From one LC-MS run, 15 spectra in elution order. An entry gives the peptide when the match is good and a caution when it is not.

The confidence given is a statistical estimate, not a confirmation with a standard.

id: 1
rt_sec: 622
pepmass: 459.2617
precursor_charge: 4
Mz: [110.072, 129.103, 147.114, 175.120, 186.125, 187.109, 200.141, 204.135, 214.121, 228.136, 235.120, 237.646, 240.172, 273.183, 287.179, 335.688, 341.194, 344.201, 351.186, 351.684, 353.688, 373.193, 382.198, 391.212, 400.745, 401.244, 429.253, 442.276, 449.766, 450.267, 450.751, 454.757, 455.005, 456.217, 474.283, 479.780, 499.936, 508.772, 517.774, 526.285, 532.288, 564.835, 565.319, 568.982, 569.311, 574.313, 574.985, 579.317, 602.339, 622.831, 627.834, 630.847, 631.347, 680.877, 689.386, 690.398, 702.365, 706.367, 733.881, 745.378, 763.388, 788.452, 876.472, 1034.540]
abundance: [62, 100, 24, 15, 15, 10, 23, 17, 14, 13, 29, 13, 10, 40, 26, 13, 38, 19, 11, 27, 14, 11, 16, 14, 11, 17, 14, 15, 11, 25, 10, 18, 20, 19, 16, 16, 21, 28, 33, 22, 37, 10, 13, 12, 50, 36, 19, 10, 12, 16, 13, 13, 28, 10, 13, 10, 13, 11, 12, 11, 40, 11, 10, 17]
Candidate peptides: no reliable match

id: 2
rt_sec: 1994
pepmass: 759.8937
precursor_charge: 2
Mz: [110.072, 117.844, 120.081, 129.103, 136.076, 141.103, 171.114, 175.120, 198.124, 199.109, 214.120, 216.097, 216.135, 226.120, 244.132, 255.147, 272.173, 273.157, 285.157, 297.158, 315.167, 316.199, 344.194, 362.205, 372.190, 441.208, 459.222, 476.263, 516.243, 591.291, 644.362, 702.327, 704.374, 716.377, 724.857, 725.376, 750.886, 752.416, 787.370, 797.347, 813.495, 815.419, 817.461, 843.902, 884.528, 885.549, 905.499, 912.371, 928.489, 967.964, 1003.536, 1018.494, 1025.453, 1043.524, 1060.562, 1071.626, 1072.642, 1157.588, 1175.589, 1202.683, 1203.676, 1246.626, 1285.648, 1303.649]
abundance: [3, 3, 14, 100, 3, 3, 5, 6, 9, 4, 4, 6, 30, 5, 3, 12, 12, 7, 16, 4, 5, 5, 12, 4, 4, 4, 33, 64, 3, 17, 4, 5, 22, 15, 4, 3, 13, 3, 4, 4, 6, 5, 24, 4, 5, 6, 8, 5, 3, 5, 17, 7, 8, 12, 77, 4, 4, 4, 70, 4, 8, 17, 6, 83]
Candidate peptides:
#1 SKGAN(deam)GWLLDGFPR (0.99)
Peak annotations: y1 (175.120); y2 (272.173); y4 (476.263); y5 (591.291); y6 (704.374); y7 (817.461); y8 (1003.536); y9 (1060.562); y10 (1175.589); y11 (1246.626); y12 (1303.649); y13++ (716.377); b2 (216.135); b3 (273.157); b4 (344.194); b5 (459.222); b6 (516.243); b7 (702.327); b9 (928.489); b10 (1043.524); y10-H2O (1157.588); y12-H2O (1285.648); b2-H2O (198.124); b2-NH3 (199.109); b3-H2O (255.147); b5-H2O (441.208); a4 (316.199); parent-H2O++ (750.886); internal KGAN(deam) (372.190); immonium F (120.081)

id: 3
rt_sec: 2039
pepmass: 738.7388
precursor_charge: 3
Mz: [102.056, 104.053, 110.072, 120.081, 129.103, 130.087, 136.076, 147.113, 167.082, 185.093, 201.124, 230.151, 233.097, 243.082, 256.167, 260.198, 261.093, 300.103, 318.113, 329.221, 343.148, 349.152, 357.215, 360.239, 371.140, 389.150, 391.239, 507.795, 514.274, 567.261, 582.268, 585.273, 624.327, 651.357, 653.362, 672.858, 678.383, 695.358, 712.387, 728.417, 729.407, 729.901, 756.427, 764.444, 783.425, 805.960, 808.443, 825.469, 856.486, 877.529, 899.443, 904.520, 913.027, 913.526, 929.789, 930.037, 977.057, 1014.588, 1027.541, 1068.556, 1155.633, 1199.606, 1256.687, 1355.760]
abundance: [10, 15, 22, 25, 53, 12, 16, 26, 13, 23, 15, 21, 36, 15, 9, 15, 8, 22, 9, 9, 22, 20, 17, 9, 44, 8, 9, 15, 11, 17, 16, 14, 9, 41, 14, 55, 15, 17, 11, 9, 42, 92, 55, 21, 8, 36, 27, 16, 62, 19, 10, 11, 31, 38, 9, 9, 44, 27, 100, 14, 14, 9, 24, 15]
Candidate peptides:
#1 EMGALTVGVVTKPFFFEGRK via the M+1 peak (0.99)
Peak annotations: y1 (147.113); y3 (360.239); y6 (783.425); y8 (1027.541); y8++ (514.274); y9 (1155.633); y10 (1256.687); y11 (1355.760); y11++ (678.383); y13++ (756.427); y14++ (805.960); y15++ (856.486); y16++ (913.027); y18++ (977.057); b2 (261.093); b3 (318.113); b4 (389.150); y1-H2O (129.103); y1-NH3 (130.087); y16-NH3++ (904.520); b2-H2O (243.082); b3-H2O (300.103); b4-H2O (371.140); b6-H2O (585.273); a1 (102.056); a2 (233.097); internal TV (201.124); internal TK (230.151); internal VGV (256.167); internal VTK (329.221); internal TVGV (357.215); immonium M (104.053); immonium F (120.081); y16++ isotope (913.526)

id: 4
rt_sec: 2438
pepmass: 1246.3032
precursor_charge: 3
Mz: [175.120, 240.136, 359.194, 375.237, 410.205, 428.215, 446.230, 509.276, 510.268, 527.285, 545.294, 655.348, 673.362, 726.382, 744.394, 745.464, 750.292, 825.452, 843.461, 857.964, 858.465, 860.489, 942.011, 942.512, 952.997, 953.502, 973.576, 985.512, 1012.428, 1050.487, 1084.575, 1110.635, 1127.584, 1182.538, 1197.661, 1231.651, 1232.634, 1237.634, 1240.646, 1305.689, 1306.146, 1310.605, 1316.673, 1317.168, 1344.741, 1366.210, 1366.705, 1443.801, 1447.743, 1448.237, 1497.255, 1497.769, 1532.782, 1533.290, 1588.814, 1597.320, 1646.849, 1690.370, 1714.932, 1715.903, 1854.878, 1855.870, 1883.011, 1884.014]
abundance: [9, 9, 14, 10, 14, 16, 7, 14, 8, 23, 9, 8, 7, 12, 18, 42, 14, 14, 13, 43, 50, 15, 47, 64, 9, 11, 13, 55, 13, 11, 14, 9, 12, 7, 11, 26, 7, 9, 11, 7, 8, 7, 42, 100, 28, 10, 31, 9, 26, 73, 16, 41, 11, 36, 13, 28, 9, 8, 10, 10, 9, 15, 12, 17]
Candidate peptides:
#1 GSITSVQAVYVPADDLTDPAPATTFSHLDGTLVLSR with a sodium ion in place of a proton (+21.982 Da) (unlocalised) (0.40)
#2 other (0.60)
Peak annotations: y1 (175.120); y3 (375.237); y7 (745.464); y8 (860.489); y9 (973.576); y10 (1110.635); y11 (1197.661); y12 (1344.741); y16 (1714.932); y16++ (857.964); y18 (1883.011); y18++ (942.011); y25++ (1316.673); y27++ (1447.743); y28++ (1497.255); y29++ (1532.782); b4 (359.194); b5 (446.230); b6 (545.294); b7 (673.362); b8 (744.394); b9 (843.461); b18 (1854.878); b3-H2O (240.136); b5-H2O (428.215); b6-H2O (527.285); b7-H2O (655.348); b8-H2O (726.382); b9-H2O (825.452); y16++ isotope (858.465); y18++ isotope (942.512); y25++ isotope (1317.168); y27++ isotope (1448.237); y28++ isotope (1497.769); y29++ isotope (1533.290); b18 isotope (1855.870); y18 isotope (1884.014)

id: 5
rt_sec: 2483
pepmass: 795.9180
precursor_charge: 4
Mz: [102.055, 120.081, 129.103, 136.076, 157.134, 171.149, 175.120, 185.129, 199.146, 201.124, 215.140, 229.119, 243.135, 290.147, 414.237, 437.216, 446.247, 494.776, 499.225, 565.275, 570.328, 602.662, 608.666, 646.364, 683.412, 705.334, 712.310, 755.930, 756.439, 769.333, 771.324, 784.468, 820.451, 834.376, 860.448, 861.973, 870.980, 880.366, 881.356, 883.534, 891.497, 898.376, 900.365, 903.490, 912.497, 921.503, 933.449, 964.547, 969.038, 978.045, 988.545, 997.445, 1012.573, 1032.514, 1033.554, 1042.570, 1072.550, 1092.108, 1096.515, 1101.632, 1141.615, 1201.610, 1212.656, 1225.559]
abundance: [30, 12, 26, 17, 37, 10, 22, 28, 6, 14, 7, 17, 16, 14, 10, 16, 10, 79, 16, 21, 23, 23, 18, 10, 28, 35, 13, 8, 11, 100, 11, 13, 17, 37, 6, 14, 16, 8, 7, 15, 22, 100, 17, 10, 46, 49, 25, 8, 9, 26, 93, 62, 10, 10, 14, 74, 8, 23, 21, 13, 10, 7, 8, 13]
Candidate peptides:
#1 VGKEGVITVEEAKGLETTLEVVEGM(ox)QFDR via the M+1 peak (0.99)
Peak annotations: y1 (175.120); y2 (290.147); y3 (437.216); y4 (565.275); y5 (712.310); y6 (769.333); y7 (898.376); y8 (997.445); y8++ (499.225); y9 (1096.515); y10 (1225.559); b4 (414.237); b6 (570.328); b7 (683.412); b8 (784.468); b9 (883.534); b10 (1012.573); b11 (1141.615); b12 (1212.656); b15++ (755.930); b16++ (820.451); b17++ (870.980); b18++ (921.503); b19++ (978.045); b20++ (1042.570); b21++ (1092.108); y6-CH4SO (705.334); y7-CH4SO (834.376); y7-H2O (880.366); y7-NH3 (881.356); y8-CH4SO (933.449); y9-CH4SO (1032.514); b17-H2O++ (861.973); b18-H2O++ (912.497); b19-H2O++ (969.038); b20-H2O++ (1033.554); a2 (129.103); internal VV-CO (171.149); internal VV (199.146); internal TV (201.124); internal IT (215.140); internal VE (229.119); internal LE (243.135); immonium E (102.055); immonium F (120.081)

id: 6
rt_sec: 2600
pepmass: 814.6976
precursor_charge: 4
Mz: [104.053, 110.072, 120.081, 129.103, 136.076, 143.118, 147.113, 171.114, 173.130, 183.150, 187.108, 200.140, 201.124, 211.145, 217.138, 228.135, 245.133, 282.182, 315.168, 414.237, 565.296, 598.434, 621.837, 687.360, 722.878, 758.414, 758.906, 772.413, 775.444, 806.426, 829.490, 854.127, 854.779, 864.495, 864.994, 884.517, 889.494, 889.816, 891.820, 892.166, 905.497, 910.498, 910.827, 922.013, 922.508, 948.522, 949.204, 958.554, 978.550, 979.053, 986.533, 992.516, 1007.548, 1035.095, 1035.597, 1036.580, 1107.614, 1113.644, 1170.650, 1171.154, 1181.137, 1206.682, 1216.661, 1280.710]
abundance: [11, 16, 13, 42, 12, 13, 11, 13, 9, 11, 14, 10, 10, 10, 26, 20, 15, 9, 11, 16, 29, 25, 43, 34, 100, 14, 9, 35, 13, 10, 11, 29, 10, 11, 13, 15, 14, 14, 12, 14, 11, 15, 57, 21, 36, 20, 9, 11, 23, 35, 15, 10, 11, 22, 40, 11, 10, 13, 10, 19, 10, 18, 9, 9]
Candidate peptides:
#1 MLETAGEIADGVLIN(deam)ASNPKDFEAAVPLIKK (0.65)
#2 MLETAGEIADGVLINASN(deam)PKDFEAAVPLIKK (0.20)
#3 other (0.15)
Peak annotations for the leading candidate: y1 (147.113); y5 (598.434); y16++ (864.495); y17++ (922.013); y18++ (978.550); y19++ (1035.095); y22++ (1170.650); b2 (245.133); y1-H2O (129.103); a2 (217.138); immonium M (104.053); immonium F (120.081); y16++ isotope (864.994); y17++ isotope (922.508); y18++ isotope (979.053); y19++ isotope (1035.597); y22++ isotope (1171.154)

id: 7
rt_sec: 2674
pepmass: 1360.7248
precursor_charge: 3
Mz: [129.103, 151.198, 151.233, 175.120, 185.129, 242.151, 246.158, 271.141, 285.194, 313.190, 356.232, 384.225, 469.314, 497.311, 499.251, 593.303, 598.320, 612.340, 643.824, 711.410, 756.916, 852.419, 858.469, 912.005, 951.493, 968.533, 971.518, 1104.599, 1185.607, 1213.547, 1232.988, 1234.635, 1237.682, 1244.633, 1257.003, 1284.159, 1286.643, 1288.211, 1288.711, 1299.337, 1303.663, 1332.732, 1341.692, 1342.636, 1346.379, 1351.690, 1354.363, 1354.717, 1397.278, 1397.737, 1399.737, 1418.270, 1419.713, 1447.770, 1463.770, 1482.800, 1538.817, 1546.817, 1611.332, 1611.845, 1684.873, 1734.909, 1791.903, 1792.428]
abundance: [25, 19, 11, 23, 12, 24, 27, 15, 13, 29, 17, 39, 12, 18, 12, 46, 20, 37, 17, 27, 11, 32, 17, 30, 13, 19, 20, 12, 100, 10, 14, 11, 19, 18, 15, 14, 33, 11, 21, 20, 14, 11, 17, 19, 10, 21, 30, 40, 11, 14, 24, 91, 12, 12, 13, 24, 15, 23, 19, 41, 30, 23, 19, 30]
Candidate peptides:
#1 LAGAALDVFEQEPYTGPLRDLPNVILTPHVGSYAVEAR via the M+1 peak (0.99)
Peak annotations: y1 (175.120); y2 (246.158); y8 (852.419); y9 (951.493); y11 (1185.607); y11++ (593.303); y12 (1286.643); y12++ (643.824); y13 (1399.737); y14++ (756.916); y17++ (912.005); y18++ (968.533); y23++ (1237.682); y24++ (1288.211); y26++ (1418.270); y27++ (1482.800); y28++ (1546.817); y29++ (1611.332); y30++ (1684.873); y32++ (1791.903); b2 (185.129); b3 (242.151); b4 (313.190); b5 (384.225); b6 (497.311); b7 (612.340); b8 (711.410); b9 (858.469); b12 (1244.633); b13 (1341.692); b23++ (1234.635); b24++ (1284.159); b27++ (1447.770); a4 (285.194); a5 (356.232); a6 (469.314); parent-H2O+++ (1354.363); parent-NH3+++ (1354.717); internal AGAA (271.141); y24++ isotope (1288.711); y29++ isotope (1611.845)

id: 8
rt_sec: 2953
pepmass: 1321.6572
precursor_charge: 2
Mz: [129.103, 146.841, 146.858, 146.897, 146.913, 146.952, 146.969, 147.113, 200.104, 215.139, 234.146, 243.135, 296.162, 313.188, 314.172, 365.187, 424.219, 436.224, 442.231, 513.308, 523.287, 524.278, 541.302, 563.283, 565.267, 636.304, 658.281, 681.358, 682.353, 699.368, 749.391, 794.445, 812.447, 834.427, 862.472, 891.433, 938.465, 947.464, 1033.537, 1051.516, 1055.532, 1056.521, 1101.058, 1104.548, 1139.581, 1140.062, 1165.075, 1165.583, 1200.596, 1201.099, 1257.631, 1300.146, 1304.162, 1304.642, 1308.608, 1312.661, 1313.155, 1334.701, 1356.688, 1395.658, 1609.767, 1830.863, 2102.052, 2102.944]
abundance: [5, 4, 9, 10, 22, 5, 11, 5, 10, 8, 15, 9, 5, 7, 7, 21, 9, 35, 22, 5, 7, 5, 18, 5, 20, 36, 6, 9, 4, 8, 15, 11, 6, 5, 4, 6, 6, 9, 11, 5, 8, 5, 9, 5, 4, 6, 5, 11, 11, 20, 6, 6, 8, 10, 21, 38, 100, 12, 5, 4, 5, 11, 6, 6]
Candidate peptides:
#1 EIAQVGTISANSDSTIGNIIAEAMSK, carrying a sodium ion in place of a proton (+21.982 Da) at an undetermined site (0.90)
Peak annotations: y1 (147.113); y2 (234.146); y3 (365.187); y4 (436.224); y5 (565.267); y6 (636.304); y7 (749.391); y8 (862.472); y10 (1033.537); y13 (1334.701); y18 (1830.863); y21++ (1051.516); y23++ (1165.075); y24++ (1200.596); b2 (243.135); b3 (314.172); b4 (442.231); b5 (541.302); b7 (699.368); b8 (812.447); b13 (1308.608); b14 (1395.658); b16 (1609.767); y1-H2O (129.103); b3-H2O (296.162); b4-H2O (424.219); b5-H2O (523.287); b5-NH3 (524.278); b7-H2O (681.358); b8-H2O (794.445); a2 (215.139); a5 (513.308); parent-H2O++ (1312.661); parent-NH3++ (1313.155); internal AQ (200.104); internal IAQ (313.188); y23++ isotope (1165.583); y24++ isotope (1201.099)

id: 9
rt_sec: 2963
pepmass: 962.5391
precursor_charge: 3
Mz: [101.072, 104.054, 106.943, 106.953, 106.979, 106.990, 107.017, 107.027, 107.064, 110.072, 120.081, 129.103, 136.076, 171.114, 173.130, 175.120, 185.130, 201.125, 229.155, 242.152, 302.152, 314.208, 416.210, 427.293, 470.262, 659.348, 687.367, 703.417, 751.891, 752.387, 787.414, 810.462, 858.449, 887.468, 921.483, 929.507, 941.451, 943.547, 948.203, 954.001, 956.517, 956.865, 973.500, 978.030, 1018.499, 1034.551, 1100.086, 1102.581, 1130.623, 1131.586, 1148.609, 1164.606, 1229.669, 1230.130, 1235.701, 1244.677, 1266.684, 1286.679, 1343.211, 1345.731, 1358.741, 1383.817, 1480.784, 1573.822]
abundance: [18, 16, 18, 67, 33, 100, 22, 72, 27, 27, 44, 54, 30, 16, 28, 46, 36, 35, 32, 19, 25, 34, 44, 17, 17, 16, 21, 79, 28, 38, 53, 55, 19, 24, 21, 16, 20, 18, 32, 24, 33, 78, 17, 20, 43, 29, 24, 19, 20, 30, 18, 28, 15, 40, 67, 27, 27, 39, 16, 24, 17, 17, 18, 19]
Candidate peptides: unidentified

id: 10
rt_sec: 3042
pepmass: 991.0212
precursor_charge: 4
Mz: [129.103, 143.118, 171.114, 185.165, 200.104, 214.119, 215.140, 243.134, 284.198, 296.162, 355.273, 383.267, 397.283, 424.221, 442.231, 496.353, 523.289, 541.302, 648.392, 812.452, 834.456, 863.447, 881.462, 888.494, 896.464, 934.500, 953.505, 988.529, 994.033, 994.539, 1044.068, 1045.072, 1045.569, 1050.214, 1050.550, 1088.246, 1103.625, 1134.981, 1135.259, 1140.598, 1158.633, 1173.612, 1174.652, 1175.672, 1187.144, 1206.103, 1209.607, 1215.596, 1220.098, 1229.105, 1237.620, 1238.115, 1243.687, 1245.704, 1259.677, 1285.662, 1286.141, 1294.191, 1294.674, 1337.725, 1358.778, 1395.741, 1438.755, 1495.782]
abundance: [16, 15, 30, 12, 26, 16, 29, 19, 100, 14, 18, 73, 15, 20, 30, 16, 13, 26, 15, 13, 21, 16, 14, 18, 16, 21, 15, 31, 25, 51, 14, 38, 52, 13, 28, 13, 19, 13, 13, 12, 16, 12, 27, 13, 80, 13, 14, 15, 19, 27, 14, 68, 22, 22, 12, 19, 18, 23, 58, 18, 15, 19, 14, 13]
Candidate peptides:
#1 EIAQVGTISANSDSTIGNIIAEAMSKVGKEGVITVEEAK via the M+1 peak (0.70)
#2 EIAQVGTISAN(deam)SDSTIGNIIAEAMSKVGKEGVITVEEAK (0.20)
Peak annotations for the leading candidate: y8 (888.494); y12 (1259.677); y13 (1358.778); y19++ (988.529); y20++ (1045.072); y22++ (1158.633); y23++ (1187.144); y24++ (1243.687); y25++ (1294.191); y26++ (1337.725); y28++ (1438.755); y29++ (1495.782); y31+++ (1050.214); y34+++ (1140.598); y35+++ (1173.612); b2 (243.134); b4 (442.231); b5 (541.302); b8 (812.452); y1-H2O (129.103); b3-H2O (296.162); b4-H2O (424.221); b5-H2O (523.289); b9-H2O (881.462); b10-NH3 (953.505); a2 (215.140); y20++ isotope (1045.569); y31+++ isotope (1050.550)

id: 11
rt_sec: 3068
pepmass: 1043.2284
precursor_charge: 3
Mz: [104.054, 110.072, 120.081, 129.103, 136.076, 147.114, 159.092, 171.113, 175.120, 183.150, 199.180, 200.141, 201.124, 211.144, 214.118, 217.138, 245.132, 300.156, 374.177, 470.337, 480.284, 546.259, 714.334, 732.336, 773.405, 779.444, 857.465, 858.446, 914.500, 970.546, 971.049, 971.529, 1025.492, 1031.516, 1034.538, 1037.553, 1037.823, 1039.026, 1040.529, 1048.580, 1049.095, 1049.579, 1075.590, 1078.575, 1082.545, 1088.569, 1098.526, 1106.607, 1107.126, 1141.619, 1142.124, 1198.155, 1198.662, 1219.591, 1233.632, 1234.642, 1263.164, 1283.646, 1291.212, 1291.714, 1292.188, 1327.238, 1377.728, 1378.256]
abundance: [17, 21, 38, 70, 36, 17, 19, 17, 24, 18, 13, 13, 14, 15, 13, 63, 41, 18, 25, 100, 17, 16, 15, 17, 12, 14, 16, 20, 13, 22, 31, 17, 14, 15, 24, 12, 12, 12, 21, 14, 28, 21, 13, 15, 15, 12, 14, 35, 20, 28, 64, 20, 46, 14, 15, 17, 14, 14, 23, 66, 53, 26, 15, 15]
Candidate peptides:
#1 MLETAGEIADGVLIN(deam)ASNPKDFEAAVPLIK (0.50)
#2 MLETAGEIADGVLINASN(deam)PKDFEAAVPLIK (0.25)
#3 other (0.25)
Peak annotations for the leading candidate: y1 (147.114); y4 (470.337); y17++ (914.500); y18++ (971.049); y20++ (1049.095); y21++ (1106.607); y22++ (1142.124); y23++ (1198.662); y24++ (1263.164); y25++ (1291.714); y26++ (1327.238); y27++ (1377.728); b2 (245.132); b3 (374.177); b5 (546.259); b7 (732.336); y1-H2O (129.103); y9-NH3 (970.546); a2 (217.138); parent-NH3+++ (1037.553); internal AV (171.113); internal PL-CO (183.150); internal PL (211.144); internal GEI (300.156); immonium M (104.054); immonium F (120.081)

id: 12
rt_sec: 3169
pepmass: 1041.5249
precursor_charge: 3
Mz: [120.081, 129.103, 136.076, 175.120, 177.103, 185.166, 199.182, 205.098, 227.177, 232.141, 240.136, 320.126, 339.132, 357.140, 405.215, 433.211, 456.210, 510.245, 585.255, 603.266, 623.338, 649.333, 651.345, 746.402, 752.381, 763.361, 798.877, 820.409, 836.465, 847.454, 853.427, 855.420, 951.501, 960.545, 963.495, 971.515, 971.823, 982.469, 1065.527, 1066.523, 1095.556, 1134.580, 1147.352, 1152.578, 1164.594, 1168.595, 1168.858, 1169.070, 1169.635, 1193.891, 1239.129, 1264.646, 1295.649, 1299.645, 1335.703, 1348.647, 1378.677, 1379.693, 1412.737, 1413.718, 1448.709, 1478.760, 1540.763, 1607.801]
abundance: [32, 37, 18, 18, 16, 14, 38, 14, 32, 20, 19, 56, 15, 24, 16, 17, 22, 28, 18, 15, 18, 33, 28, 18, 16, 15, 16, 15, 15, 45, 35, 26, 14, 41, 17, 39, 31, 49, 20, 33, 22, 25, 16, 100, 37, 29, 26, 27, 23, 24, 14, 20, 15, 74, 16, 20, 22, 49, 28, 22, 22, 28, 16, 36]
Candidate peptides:
#1 IIAETGAGQHGVGTSMAGALFGLETEIFMGR via the M+1 peak (0.98)
Peak annotations: y1 (175.120); y2 (232.141); y4 (510.245); y5 (623.338); y6 (752.381); y7 (853.427); y8 (982.469); y9 (1095.556); y10 (1152.578); y11 (1299.645); y12 (1412.737); b2 (227.177); b12 (1134.580); b15 (1379.693); b19++ (855.420); a2 (199.182); immonium F (120.081)

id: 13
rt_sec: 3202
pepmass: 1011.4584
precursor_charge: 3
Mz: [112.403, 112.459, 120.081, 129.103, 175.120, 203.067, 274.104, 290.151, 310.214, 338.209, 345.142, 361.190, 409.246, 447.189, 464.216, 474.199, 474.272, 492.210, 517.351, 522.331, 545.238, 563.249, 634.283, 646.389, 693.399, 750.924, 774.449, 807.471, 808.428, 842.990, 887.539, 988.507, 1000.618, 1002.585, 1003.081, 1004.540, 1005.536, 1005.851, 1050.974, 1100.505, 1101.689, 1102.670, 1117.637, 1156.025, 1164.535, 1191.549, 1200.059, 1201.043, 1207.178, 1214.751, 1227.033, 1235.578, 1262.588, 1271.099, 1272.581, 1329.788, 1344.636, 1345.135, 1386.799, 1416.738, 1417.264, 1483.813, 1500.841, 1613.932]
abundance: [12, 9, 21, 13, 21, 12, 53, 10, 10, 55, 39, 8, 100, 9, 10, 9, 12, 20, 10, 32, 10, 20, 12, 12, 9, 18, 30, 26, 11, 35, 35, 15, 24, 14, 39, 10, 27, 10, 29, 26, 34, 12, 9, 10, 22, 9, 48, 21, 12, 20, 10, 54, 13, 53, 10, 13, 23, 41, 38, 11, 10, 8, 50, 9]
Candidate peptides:
#1 SDAAFAAAQVAEAAAAEAGFADTALNDAAQGK plus a potassium ion in place of a proton (+37.956 Da), site not determined (0.40)
#2 other (0.60)
Peak annotations: y5 (474.272); y10 (988.507); y22++ (1050.974); y23++ (1100.505); y24++ (1164.535); y25++ (1200.059); y26++ (1235.578); y27++ (1271.099); y28++ (1344.636); b2 (203.067); b3 (274.104); b4 (345.142); b5 (492.210); b6 (563.249); b7 (634.283); y1-H2O (129.103); y24-NH3++ (1156.025); y25-NH3++ (1191.549); y26-NH3++ (1227.033); y27-NH3++ (1262.588); b5-H2O (474.199); b6-H2O (545.238); a5 (464.216); internal AAF (290.151); internal AAFA (361.190); immonium F (120.081); y28++ isotope (1345.135)

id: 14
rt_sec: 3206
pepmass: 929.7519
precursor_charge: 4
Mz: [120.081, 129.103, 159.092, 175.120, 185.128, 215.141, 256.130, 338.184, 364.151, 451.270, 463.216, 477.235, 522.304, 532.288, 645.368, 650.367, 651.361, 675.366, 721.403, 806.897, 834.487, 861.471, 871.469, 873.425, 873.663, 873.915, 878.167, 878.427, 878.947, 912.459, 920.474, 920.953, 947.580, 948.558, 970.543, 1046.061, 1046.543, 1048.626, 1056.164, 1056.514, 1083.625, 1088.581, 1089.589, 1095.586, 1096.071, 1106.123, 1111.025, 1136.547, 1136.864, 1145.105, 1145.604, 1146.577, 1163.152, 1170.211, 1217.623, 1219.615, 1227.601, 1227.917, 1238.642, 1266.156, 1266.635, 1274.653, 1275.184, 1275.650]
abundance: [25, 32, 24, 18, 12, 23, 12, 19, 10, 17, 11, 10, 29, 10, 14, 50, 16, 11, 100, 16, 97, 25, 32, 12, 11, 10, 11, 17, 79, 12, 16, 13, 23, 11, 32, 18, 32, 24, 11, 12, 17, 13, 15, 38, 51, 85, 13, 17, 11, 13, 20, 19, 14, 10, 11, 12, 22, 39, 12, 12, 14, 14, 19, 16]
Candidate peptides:
#1 KAMLQDIAVLTGGQVVSEDMGIKLENISVADLGTAK via the M+1 peak (0.45)
#2 KAMLQDIAVLTGGQVVSEDMGIKLEN(deam)ISVADLGTAK (0.30)
#3 other (0.25)
Peak annotations for the leading candidate: y7 (675.366); y7++ (338.184); y9 (861.471); y11 (1088.581); y12 (1217.623); y21++ (1095.586); y22++ (1145.105); y25++ (1266.156); b8 (871.469); b9 (970.543); b10 (1083.625); y1-H2O (129.103); y14-NH3++ (721.403); y11 isotope (1089.589); y22++ isotope (1145.604)

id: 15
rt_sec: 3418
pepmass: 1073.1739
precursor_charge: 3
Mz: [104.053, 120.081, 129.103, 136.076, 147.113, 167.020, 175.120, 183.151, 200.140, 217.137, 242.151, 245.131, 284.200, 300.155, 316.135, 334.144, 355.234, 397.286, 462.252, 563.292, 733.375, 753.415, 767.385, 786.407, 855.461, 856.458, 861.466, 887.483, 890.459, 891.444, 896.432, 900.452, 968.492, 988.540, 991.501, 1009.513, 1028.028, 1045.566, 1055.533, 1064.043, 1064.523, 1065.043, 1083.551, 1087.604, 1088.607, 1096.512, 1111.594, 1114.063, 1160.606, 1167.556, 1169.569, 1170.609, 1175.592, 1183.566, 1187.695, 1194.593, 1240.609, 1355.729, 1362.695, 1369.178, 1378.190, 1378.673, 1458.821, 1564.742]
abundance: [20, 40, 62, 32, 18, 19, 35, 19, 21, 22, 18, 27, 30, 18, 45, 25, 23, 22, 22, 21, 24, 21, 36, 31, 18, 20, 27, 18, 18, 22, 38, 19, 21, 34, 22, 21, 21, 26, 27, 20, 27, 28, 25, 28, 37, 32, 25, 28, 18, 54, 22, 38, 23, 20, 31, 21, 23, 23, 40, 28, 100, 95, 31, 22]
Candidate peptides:
#1 MTTM(ox)PDNALTAPLATALDALAEAEGFTWTR and a sodium ion in place of a proton (+21.982 Da), position not fixed by the fragments (0.30)
#2 MTTMP(ox)DNALTAPLATALDALAEAEGFTWTR plus a sodium ion in place of a proton (+21.982 Da), site not determined (0.05)
#3 other (0.65)
Peak annotations for the leading candidate: y1 (175.120); y3 (462.252); y4 (563.292); y6 (767.385); y7 (896.432); y9 (1096.512); y10 (1167.556); y19++ (1028.028); y21++ (1114.063); y22++ (1170.609); y26++ (1369.178); b3 (334.144); b3-H2O (316.135); immonium M (104.053); immonium F (120.081)

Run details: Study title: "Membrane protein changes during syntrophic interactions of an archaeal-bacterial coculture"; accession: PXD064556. The study covers Nitratidesulfovibrio vulgaris str. Hildenborough and Methanococcus maripaludis S2. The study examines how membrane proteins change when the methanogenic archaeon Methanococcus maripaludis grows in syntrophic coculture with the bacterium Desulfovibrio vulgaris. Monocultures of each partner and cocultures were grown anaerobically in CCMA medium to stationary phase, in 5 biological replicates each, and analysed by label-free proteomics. Experimental condition: material: whole cells; medium: CCMA medium, anaerobic, 37 °C; time: stationary phase. Protease used: trypsin. Tandem mass spectra were obtained on Orbitrap Exploris 480 by means of HCD fragmentation.